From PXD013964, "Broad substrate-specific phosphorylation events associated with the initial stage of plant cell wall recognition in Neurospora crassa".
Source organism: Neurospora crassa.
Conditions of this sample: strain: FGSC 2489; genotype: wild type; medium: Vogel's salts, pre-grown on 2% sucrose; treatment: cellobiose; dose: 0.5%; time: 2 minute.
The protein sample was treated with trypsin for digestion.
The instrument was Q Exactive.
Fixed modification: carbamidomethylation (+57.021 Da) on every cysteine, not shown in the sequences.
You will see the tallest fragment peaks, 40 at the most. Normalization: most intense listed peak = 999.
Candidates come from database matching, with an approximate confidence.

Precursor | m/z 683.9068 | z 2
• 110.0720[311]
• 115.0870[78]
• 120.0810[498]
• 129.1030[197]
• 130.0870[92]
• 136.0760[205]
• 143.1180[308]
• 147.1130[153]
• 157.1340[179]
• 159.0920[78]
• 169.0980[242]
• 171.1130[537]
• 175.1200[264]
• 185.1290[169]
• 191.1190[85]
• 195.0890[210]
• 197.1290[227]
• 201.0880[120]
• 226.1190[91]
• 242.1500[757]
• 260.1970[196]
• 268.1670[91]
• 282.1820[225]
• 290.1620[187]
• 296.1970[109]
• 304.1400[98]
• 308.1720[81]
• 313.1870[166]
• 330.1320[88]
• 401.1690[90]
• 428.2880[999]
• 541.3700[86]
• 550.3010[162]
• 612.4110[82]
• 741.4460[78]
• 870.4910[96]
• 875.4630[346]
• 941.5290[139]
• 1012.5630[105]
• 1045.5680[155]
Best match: GLALAAEEALPALK 0.90
Mods: none | Molecular formula: C62H107N15O19 | Theoretical neutral mass: 1365.7868 Da | Precursor error: +9.0 ppm | Cleavages seen: 11 of 13 | Residues the ladder does not order: G1-L2, P11-A12
Ion assignments: y1-H2O (129.1030) | y1-NH3 (130.0870) | a2 (143.1180) | y1 (147.1130) | internal LA-CO (157.1340) | internal PA (169.0980) | b2 (171.1130) | internal LA (185.1290) | internal AE (201.0880) | b3 (242.1500) | y2 (260.1970) | internal ALP (282.1820) | internal AEE (330.1320) | internal AAEE (401.1690) | y4 (428.2880) | y5 (541.3700) | y6 (612.4110) | y7 (741.4460) | y8 (870.4910) | y9 (941.5290) | y10 (1012.5630)